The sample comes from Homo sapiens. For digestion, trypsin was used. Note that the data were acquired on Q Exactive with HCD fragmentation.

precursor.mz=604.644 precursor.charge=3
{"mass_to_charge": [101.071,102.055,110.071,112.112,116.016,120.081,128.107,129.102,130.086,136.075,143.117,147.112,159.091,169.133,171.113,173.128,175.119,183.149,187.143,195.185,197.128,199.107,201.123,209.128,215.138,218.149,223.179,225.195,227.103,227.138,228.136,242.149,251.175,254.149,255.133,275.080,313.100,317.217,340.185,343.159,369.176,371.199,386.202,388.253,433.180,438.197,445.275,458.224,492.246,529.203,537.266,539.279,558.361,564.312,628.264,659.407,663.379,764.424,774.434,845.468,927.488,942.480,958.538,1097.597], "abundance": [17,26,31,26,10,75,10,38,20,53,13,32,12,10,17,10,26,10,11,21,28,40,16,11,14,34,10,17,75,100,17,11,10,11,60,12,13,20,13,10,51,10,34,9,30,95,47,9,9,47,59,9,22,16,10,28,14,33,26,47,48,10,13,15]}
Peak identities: 102.055 imm E, 129.102 y1-H2O, 130.086 y1-NH3, 147.112 y1, 201.123 y2-NH3, 218.149 y2, 227.138 a2, 228.136 internal GAV, 242.149 internal LGA, 255.133 b2, 317.217 y3, 340.185 internal PEI, 369.176 b3, 388.253 y4, 445.275 y5, 529.203 b4, 558.361 y6, 659.407 y7, 774.434 y8, 845.468 y9
Best match: (+26)-DLNC(cam)VPEIADTLGAVAK
Est. probability: 0.90
Mods: an acetaldehyde adduct on the N-terminus and carbamidomethylation on C4; Theoretical neutral mass: 1810.9135 Da; Share of listed intensity explained: 40%; Bond coverage: 12 of 16; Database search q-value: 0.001; Organism: Homo sapiens; Precursor neutral mass: 1810.910 Da; Order taken from the database: D1-L2, V5-I8